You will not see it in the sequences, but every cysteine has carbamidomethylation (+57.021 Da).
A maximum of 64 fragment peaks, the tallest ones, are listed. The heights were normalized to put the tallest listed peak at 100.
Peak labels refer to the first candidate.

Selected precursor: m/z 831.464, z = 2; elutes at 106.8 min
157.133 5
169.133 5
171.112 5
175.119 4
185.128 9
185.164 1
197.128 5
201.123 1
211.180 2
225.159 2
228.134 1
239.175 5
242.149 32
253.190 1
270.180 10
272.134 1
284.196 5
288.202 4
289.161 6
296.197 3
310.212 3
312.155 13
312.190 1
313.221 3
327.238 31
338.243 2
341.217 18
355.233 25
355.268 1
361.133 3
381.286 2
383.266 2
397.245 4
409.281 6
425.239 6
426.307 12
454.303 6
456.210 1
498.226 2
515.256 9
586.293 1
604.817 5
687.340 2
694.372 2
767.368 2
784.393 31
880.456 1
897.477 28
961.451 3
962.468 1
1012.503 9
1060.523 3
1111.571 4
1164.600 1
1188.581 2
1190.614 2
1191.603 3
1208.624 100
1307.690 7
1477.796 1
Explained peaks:
  157.133 a2
  169.133 int. VP-CO
  171.112 int. LG
  175.119 y1
  185.128 b2
  197.128 int. VP
  242.149 b3
  270.180 int. GLV
  272.134 y2-NH3
  284.196 int. LGL
  289.161 y2
  296.197 int. VPV
  310.212 int. LVP
  312.155 int. PVD
  312.190 int. LPT
  327.238 a4
  355.233 b4
  383.266 int. LGLV
  409.281 int. LVPV
  425.239 int. PVDL
  426.307 a5
  454.303 b5
  498.226 y4-NH3
  515.256 y4
  586.293 y5
  604.817 y11++
  687.340 y6
  767.368 y7-NH3
  784.393 y7
  880.456 y8-NH3
  897.477 y8
  1012.503 y9
  1111.571 y10
  1190.614 y11-H2O
  1191.603 y11-NH3
  1208.624 y11
  1307.690 y12
  1477.796 y14
Candidates:
1. ALGLVPVDLPTAPENR	firm
Mods: none
Source protein: Aminotransferase (SPO2589, Q5LQA4)
Residues: 140-155
Organism: Ruegeria pomeroyi
Neutral mass: 1660.913 Da

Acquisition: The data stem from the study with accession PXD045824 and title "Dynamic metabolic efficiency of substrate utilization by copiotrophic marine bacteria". The study's record names Alteromonas macleodii and Ruegeria pomeroyi DSS-3. Sample details: strain: DSS-3; material: cells; medium: acetate. Enzymatic digestion was performed using trypsin. Instrument for these spectra: Orbitrap Fusion.